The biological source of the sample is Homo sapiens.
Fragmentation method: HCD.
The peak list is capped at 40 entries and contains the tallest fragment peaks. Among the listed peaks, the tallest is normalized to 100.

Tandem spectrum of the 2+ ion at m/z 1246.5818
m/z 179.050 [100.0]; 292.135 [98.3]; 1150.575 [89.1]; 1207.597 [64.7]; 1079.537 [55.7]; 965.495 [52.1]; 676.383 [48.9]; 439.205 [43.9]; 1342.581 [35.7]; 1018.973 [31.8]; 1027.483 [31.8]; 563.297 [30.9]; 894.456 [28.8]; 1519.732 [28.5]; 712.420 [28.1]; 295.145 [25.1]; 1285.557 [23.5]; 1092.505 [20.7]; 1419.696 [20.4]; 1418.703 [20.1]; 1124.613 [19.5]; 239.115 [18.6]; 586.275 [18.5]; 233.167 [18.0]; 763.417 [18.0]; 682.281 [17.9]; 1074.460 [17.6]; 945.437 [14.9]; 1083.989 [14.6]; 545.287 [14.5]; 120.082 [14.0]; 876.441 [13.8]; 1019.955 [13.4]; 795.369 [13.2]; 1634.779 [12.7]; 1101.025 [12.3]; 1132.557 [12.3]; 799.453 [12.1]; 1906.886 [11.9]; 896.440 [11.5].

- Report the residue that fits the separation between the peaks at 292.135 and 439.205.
  The step is 147.070; phenylalanine (F) has residue mass 147.068 and matches it.

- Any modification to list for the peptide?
  Yes. Mods: deamidation on N17 and carbamidomethylation on C24.

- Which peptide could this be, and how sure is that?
  HTGPGILSMANAGPNTN[+0.9840]GSQFFIC[+57.0215], good

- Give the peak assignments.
  120.082 = immonium F | 179.050 = y1 | 239.115 = b2 | 292.135 = y2 | 295.145 = internal FF | 439.205 = y3 | 545.287 = b6-H2O | 563.297 = b6 | 586.275 = y4 | 676.383 = b7 | 763.417 = b8 | 876.441 = b9-H2O | 894.456 = b9 | 945.437 = b20-NH3++ | 965.495 = b10 | 1018.973 = b21-NH3++ | 1027.483 = b21++ | 1074.460 = y9 | 1079.537 = b11 | 1092.505 = b22-NH3++ | 1101.025 = b22++ | 1132.557 = b12-H2O | 1150.575 = b12 | 1207.597 = b13 | 1285.557 = y11 | 1342.581 = y12 | 1418.703 = b15 | 1419.696 = b15 isotope | 1519.732 = b16 | 1634.779 = b17 | 1906.886 = b20